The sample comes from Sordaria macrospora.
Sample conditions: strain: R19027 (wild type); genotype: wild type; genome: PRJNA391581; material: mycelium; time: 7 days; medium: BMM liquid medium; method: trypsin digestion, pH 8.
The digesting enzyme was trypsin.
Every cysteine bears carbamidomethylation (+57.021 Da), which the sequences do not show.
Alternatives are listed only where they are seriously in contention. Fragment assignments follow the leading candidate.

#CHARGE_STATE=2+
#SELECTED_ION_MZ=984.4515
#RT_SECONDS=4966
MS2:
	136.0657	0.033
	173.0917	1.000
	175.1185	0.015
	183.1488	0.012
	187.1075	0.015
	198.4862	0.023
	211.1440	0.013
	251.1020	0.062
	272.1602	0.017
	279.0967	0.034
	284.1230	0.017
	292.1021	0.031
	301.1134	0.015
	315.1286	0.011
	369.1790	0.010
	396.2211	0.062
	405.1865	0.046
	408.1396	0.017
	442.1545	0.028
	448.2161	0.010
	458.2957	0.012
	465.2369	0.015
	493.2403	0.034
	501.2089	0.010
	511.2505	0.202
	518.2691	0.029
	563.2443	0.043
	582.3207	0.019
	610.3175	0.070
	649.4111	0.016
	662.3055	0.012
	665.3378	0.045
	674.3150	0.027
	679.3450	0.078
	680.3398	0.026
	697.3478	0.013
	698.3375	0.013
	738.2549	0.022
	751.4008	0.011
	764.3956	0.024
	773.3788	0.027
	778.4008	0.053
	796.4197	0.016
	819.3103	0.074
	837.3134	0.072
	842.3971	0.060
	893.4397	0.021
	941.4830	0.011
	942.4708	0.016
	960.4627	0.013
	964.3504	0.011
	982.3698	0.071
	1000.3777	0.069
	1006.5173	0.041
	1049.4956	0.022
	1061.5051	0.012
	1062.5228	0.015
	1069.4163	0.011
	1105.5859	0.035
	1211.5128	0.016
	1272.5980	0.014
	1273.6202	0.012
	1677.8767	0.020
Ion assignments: 173.09: y2 +PG, 272.16: y3 +V, 279.10: b2 +DY, 408.14: b3 +E, 738.25: b7, 1000.38: b9 +VY, 819.31: b8-H2O, 982.37: b9-H2O, 251.10: a2, 183.15: internal PL-CO, 187.11: internal VS, 211.14: internal PL, 301.11: internal GQD, 396.22: internal PLGQ, 511.25: internal PLGQD, 610.32: internal PLGQDV
Proposed peptide: DYEGTGDVYPLGQDVSVPG, probability 90%
Elemental formula: C86H126N20O33
Calculated monoisotopic mass: 1966.8796 Da
Matched intensity: 60%
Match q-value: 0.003
Protein match: APP protein (app, Q50JB7)
Location: 17-35
Protein's organism: Sordaria macrospora
Neutral mass: 1966.888 Da
Termini: one end was not made by the enzyme
Order taken from the database: D1-Y2, G4-D7, V8-Y9, P10-S16, P18-G19